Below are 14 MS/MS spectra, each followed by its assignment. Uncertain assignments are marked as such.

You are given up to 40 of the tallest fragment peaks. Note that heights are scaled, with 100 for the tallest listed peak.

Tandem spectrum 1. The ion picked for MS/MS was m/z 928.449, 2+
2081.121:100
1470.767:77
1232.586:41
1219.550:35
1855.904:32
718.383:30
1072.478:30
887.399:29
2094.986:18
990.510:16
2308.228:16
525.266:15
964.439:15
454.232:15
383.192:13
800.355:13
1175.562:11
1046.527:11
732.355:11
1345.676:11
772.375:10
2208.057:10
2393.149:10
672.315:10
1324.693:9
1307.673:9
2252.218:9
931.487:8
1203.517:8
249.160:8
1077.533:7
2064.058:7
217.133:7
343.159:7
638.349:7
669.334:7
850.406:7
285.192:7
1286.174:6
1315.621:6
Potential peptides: no peptide assigned

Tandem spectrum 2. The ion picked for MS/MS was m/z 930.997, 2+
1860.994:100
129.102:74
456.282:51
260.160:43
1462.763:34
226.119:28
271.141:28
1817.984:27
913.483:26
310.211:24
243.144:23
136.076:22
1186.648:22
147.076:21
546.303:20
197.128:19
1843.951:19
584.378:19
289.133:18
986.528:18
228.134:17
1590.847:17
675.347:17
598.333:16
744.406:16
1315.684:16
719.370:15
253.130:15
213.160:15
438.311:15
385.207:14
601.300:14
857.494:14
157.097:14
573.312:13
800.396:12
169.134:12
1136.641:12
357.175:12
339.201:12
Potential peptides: unidentified

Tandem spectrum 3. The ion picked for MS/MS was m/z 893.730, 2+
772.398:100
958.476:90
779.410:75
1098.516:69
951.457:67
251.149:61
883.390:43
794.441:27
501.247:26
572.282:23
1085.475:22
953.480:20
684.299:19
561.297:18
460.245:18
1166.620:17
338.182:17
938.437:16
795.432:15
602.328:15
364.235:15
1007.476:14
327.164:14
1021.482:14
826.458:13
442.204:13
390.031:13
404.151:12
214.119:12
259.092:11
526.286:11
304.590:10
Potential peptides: not identified

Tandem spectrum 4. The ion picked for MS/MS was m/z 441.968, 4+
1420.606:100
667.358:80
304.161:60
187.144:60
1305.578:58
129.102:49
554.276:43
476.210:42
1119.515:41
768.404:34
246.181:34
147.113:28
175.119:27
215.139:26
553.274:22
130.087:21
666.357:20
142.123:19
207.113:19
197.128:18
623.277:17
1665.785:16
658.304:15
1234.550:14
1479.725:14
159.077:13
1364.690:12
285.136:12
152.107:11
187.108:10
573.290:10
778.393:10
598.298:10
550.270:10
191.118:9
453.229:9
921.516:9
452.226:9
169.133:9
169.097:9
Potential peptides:
* VDADGDRDLGSRFDVK, probability 0.90
Taxon: Nematostella vectensis
Stretches of unproven order: D2-A3, G5-D8, L9-D14
Fragment annotation: 129.102 [y1-H2O], 130.087 [y1-NH3], 147.113 [y1], 187.108 [a2], 246.181 [y2], 921.516 [y8], 1364.690 [y12], 1479.725 [y13], 1665.785 [y15]

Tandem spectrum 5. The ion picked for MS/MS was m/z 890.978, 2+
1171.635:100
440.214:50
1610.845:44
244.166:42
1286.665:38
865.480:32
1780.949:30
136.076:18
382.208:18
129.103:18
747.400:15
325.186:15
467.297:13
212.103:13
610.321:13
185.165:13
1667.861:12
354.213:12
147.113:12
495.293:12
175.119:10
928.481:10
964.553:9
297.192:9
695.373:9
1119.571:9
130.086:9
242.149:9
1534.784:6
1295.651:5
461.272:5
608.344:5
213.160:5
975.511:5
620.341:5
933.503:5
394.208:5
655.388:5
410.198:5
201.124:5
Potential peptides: no peptide assigned

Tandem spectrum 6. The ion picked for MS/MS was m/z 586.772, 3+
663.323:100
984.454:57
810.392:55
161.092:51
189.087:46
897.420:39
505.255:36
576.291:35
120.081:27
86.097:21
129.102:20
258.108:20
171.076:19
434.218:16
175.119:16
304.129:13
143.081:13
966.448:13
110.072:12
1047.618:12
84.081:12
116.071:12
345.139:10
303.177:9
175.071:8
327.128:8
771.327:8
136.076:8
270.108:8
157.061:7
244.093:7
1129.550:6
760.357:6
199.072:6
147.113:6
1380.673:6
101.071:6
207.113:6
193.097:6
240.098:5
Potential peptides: no reliable match

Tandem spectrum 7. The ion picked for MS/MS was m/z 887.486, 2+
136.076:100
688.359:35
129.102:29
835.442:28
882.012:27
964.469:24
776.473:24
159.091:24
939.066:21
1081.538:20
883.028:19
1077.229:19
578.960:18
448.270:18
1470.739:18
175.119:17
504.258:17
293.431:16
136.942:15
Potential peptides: no confident match

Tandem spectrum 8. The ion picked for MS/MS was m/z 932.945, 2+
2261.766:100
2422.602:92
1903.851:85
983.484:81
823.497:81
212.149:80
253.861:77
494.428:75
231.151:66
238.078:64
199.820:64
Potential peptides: not identified

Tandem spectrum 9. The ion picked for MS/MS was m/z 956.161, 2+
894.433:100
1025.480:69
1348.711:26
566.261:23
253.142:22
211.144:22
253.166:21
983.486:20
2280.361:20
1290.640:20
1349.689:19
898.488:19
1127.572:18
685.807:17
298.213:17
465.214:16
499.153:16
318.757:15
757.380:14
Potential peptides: unknown

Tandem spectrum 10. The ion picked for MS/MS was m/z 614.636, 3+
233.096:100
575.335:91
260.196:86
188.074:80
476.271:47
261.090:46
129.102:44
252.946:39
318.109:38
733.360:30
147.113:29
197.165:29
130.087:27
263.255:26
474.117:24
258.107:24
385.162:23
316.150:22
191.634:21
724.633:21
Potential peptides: none found

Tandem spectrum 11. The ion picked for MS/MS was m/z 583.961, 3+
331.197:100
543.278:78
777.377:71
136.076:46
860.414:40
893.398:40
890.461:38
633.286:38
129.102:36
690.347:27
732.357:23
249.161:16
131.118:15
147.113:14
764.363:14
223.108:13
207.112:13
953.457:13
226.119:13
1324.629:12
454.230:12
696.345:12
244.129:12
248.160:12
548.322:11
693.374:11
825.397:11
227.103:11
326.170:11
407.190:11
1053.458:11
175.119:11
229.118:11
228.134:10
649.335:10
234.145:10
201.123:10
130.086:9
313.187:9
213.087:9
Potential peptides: none found

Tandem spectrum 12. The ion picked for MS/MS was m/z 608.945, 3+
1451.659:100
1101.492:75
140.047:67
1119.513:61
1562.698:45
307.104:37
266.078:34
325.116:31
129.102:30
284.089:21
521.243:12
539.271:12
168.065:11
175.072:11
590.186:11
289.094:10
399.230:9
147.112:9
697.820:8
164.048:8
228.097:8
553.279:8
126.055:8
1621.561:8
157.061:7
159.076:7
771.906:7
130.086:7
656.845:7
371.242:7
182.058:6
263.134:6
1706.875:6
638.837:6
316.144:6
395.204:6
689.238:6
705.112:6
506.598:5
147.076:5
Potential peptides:
* SSAQGSSDTDETNEIRK, probability 0.90
Taxon: Nematostella vectensis
Stretches of unproven order: A3-Q4, S6-D8, T9-R16
Fragment annotation: 129.102 [y1-H2O], 130.086 [y1-NH3], 147.076 [a2], 147.112 [y1], 157.061 [b2-H2O], 175.072 [b2], 228.097 [b3-H2O], 553.279 [y9 2+], 697.820 [y12 2+], 1451.659 [y13], 1562.698 [y14-NH3]

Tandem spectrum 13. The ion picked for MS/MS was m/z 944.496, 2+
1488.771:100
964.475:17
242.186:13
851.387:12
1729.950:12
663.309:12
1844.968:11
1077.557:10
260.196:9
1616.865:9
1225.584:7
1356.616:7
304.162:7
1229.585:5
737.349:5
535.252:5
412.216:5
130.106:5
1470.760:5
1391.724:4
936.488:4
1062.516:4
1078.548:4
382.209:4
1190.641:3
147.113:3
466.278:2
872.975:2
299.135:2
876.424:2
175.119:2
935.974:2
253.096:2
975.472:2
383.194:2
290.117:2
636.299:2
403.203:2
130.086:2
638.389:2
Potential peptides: no confident match

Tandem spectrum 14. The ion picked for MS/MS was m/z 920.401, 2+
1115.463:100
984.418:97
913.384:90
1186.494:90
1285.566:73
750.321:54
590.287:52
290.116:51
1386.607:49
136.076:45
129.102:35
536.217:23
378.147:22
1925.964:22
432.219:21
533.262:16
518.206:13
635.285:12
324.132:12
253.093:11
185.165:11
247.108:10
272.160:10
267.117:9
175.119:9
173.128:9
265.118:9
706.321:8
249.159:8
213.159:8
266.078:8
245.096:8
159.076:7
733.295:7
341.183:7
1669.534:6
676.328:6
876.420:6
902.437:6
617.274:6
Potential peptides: none found

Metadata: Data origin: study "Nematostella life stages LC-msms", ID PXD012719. This sample is of Nematostella vectensis origin. Proteins were cut into peptides with trypsin. Recorded on Q Exactive. Where isotope peaks gave a fragment's charge, it was converted to its singly charged m/z.